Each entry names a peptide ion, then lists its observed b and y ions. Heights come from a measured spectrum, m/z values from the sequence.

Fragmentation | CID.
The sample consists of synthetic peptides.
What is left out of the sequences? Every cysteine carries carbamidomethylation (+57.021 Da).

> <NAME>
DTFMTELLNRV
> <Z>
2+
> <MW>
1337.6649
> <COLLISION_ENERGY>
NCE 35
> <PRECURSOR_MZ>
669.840
"m/z (Th)","abundance","assignment"
"217.08","1","b2"
"274.19","1","y2"
"364.15","2","b3"
"372.22","1","y6^2"
"388.23","9","y3"
"488.27","1","y8^2"
"495.19","2","b4"
"501.31","7","y4"
"561.80","3","y9^2"
"596.24","2","b5"
"611.30","100","b10^2"
"614.40","4","y5"
"725.28","2","b6"
"743.44","3","y6"
"838.37","5","b7"
"844.49","6","y7"
"951.45","7","b8"
"975.53","2","y8"
"1065.49","1","b9"
"1122.60","1","y9"
"1221.59","1","b10"
"1223.65","1","y10"

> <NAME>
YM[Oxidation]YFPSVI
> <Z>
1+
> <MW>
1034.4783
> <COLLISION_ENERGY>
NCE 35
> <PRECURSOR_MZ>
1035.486
"m/z (Th)","abundance","assignment"
"311.11","3","b2"
"415.26","30","y4"
"474.17","13","b3"
"562.32","11","y5"
"621.24","31","b4"
"718.29","2","b5"
"725.39","10","y6"
"805.32","7","b6"
"872.42","1","y7"
"904.39","100","b7"

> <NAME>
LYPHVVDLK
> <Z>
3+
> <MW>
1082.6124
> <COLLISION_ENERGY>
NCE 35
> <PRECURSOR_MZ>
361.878
"m/z (Th)","abundance","assignment"
"130.60","1","y2^2"
"147.11","1","y1"
"237.65","1","y4^2"
"256.14","1","b4^2"
"260.20","23","y2"
"277.15","23","b2"
"287.18","1","y5^2"
"305.67","1","b5^2"
"355.71","1","y6^2"
"374.21","1","b3"
"375.22","1","y3"
"404.24","100","y7^2"
"412.72","19","b7^2"
"469.26","1","b8^2"
"474.29","1","y4"
"485.77","5","y8^2"
"511.27","1","b4"
"573.36","2","y5"
"610.33","1","b5"
"709.40","1","b6"
"710.42","1","y6"
"807.47","1","y7"
"824.43","1","b7"

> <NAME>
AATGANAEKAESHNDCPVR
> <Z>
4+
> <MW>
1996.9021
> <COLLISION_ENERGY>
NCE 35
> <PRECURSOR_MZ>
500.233
"m/z (Th)","abundance","assignment"
"143.08","1","b2"
"175.12","1","y1"
"186.12","1","y3^2"
"244.13","1","b3"
"266.14","1","y4^2"
"274.19","1","y2"
"301.15","1","b4"
"323.65","1","y5^2"
"371.24","3","y3"
"372.19","1","b5"
"380.67","3","y6^2"
"395.51","1","y10^3"
"407.71","3","b9^2"
"413.53","1","b13^3"
"438.21","2","y11^3"
"443.22","1","b10^2"
"449.20","1","y7^2"
"451.54","3","b14^3"
"481.22","4","y12^3"
"489.89","1","b15^3"
"492.72","10","y8^2"
"504.90","1","y13^3"
"507.75","1","b11^2"
"531.27","5","y4"
"542.91","7","y14^3"
"543.23","7","b16^3"
"557.24","1","y9^2"
"557.27","1","b7"
"566.59","10","y15^3"
"575.58","1","b17^3"
"585.60","52","y16^3"
"592.76","4","y10^2"
"608.60","2","b18^3"
"619.79","100","b13^2"
"642.96","3","y18^3"
"646.30","11","y5"
"656.81","3","y11^2"
"676.81","1","b14^2"
"686.31","1","b8"
"721.33","1","y12^2"
"756.85","1","y13^2"
"760.34","2","y6"
"813.87","1","y14^2"
"849.39","1","y15^2"
"877.90","1","y16^2"
"897.40","1","y7"
"984.43","1","y8"

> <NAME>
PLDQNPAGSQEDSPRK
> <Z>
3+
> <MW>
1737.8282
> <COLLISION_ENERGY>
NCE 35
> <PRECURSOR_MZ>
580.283
"m/z (Th)","abundance","assignment"
"200.64","1","y3^2"
"211.14","4","b2"
"244.15","9","y4^2"
"301.67","1","y5^2"
"303.21","1","y2"
"326.17","4","b3"
"366.19","1","y6^2"
"400.27","4","y3"
"430.22","1","y7^2"
"454.23","4","b4"
"473.73","5","y8^2"
"487.30","13","y4"
"502.24","7","y9^2"
"537.76","3","y10^2"
"568.27","22","b5"
"586.29","10","y11^2"
"602.33","8","y5"
"643.31","15","y12^2"
"665.33","1","b6"
"707.34","14","y13^2"
"731.37","12","y6"
"736.36","3","b7"
"764.85","100","y14^2"
"793.38","3","b8"
"796.87","3","b15^2"
"821.40","30","y15^2"
"859.43","3","y7"
"880.42","1","b9"
"946.46","1","y8"
"1003.48","7","y9"
"1008.47","1","b10"
"1074.52","1","y10"
"1137.52","1","b11"
"1171.57","2","y11"
"1252.54","4","b12"
"1285.61","1","y12"
"1339.58","1","b13"

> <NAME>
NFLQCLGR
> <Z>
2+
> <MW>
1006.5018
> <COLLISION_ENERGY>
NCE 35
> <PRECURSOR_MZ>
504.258
"m/z (Th)","abundance","assignment"
"175.12","10","y1"
"232.14","12","y2"
"253.13","1","y4^2"
"262.12","48","b2"
"317.16","2","y5^2"
"345.22","7","y3"
"373.70","4","y6^2"
"375.20","49","b3"
"447.24","10","y7^2"
"633.31","62","y5"
"663.29","4","b5"
"746.40","100","y6"
"776.38","8","b6"
"833.40","2","b7"
"893.47","2","y7"

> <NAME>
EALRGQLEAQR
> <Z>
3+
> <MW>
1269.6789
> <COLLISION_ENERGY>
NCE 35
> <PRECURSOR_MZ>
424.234
"m/z (Th)","abundance","assignment"
"152.09","1","y2^2"
"175.12","8","y1"
"187.61","4","y3^2"
"201.09","1","b2"
"235.64","1","b4^2"
"252.13","16","y4^2"
"264.15","1","b5^2"
"303.18","15","y2"
"308.67","38","y5^2"
"314.17","1","b3"
"328.18","1","b6^2"
"372.70","1","y6^2"
"374.21","77","y3"
"384.72","1","b7^2"
"401.21","19","y7^2"
"449.24","1","b8^2"
"479.26","15","y8^2"
"503.26","100","y4"
"527.29","2","b5"
"535.81","9","y9^2"
"548.79","1","b10^2"
"571.33","1","y10^2"
"616.34","43","y5"
"655.35","1","b6"
"744.40","1","y6"
"768.44","1","b7"
"801.42","1","y7"

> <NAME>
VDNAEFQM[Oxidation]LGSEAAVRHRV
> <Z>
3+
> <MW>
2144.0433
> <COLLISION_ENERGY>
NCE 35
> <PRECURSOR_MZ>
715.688
"m/z (Th)","abundance","assignment"
"215.10","1","b2"
"274.19","1","y2"
"284.18","2","y4^2"
"329.15","4","b3"
"333.71","1","y5^2"
"369.23","1","y6^2"
"400.18","5","b4"
"404.75","3","y7^2"
"411.25","1","y3"
"469.27","2","y8^2"
"529.23","6","b5"
"541.30","14","y10^2"
"567.35","1","y4"
"597.84","7","y11^2"
"666.42","3","y5"
"671.36","33","y12^2"
"676.29","11","b6"
"735.39","40","y13^2"
"737.45","1","y6"
"804.35","2","b7"
"808.92","96","y14^2"
"867.91","1","b16^2"
"873.44","100","y15^2"
"908.96","34","y16^2"
"936.44","2","b17^2"
"937.53","1","y8"
"951.39","1","b8"
"965.98","36","y17^2"
"1014.49","5","b18^2"
"1023.49","15","y18^2"
"1024.56","7","y9"
"1064.47","1","b9"
"1081.59","1","y10"
"1121.49","1","b10"
"1208.53","1","b11"
"1408.60","1","b13"
"1479.64","1","b14"
"1578.71","1","b15"